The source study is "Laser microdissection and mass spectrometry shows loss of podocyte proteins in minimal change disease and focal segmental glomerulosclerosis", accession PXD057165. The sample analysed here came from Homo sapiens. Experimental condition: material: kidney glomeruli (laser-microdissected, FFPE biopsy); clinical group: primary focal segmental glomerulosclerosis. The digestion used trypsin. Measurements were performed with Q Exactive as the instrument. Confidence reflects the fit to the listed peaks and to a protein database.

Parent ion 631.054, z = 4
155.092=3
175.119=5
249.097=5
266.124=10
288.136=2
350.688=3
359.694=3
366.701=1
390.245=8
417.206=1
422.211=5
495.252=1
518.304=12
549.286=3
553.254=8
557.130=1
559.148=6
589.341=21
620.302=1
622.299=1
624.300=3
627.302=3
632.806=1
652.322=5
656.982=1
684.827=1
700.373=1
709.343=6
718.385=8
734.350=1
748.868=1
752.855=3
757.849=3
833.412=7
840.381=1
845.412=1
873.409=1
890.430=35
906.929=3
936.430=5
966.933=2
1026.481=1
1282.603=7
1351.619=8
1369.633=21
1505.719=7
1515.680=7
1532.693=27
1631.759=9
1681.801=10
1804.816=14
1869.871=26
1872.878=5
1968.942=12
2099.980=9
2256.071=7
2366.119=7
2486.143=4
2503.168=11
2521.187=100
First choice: no confident match
Measured neutral mass: 2520.187 Da